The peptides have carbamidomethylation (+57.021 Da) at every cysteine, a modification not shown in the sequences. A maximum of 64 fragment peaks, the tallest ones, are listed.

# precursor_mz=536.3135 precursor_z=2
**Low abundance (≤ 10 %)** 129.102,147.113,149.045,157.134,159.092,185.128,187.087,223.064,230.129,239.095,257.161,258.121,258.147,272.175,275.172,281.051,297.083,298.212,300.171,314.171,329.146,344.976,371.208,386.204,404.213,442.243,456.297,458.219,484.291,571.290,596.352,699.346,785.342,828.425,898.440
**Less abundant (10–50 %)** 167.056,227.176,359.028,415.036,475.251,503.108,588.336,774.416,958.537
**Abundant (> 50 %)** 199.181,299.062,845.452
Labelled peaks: y1 (147.113); y2 (275.172); y3 (404.213); y4 (475.251); y5 (588.336); y6 (774.416); y7 (845.452); y8 (958.537); b2 (227.176); b3 (298.212); b4 (484.291); y1-H2O (129.102); y2-H2O (257.161); y2-NH3 (258.147); y3-H2O (386.204); y7-NH3 (828.425); a2 (199.181); a4 (456.297); int. IA-CO (157.134); int. IA (185.128); int. WI-CO (272.175); int. WI (300.171); int. IAE (314.171); int. AEQ (329.146); int. IAW (371.208); int. AWIA (442.243); W immonium (159.092)
Best hit: IIAWIAEQK
Probability correct: 0.99
PTMs: none
Elemental formula: C51H82N12O13
Error: +0.0 ppm
Share of listed intensity explained: 62%
Bonds covered: 8 of 8
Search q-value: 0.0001
Taxon: Trichoplusia ni
Neutral mass: 1070.612 Da
Order not shown by the fragments: none

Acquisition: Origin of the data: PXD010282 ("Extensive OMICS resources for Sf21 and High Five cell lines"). The study covers Spodoptera frugiperda and Trichoplusia ni. Recorded for this sample: strain: High Five; material: cells; extract: tryptic peptides, high pH reversed-phase prefractionated; method: MaxQuant Andromeda peak list, HCD FTMS. Protease used: trypsin. These are deconvoluted peaks, so an ion of higher charge, the precursor included, can appear at its 1+ m/z.